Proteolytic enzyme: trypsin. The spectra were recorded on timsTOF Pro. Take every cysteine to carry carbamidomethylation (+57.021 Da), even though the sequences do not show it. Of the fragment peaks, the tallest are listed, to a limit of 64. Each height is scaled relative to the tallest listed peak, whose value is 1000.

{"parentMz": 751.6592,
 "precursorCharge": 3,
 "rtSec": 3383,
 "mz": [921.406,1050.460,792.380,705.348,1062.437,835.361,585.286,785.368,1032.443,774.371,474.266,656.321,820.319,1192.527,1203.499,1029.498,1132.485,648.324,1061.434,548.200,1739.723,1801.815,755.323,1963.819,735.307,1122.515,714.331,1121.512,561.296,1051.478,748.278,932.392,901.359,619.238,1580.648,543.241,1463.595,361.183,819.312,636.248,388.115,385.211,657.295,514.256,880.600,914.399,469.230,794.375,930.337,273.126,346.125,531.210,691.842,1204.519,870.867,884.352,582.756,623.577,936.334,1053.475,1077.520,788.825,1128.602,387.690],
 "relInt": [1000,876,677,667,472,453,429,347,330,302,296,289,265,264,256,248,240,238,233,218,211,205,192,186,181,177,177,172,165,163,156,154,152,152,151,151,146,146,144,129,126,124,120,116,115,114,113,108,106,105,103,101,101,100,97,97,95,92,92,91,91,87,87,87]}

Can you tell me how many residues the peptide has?
A total of 22 residues.

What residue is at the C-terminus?
Arginine (R).

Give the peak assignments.
361.18 y_3; 474.27 y_4; 561.30 y_5; 648.32 y_6; 705.35 y_7; 792.38 y_8; 921.41 y_9; 1050.46 y_10; 1121.51 y_11; 1192.53 y_12; 1739.72 y_17; 385.21 b_4; 514.26 b_5; 585.29 b_6; 656.32 b_7; 785.37 b_8; 914.40 b_9; 1061.43 b_10; 1132.49 b_11; 1203.50 b_12; 774.37 y_8-H2O; 387.69 y_8-H2O++; 1032.44 y_10-H2O; 1580.65 y_15-NH3; 1963.82 y_19-H2O; 346.13 int(EES); 1122.52 y_11 isotope

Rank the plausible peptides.
AAELEAAEEM(ox)AAEESGSSLDAR
Assignment confidence: 99%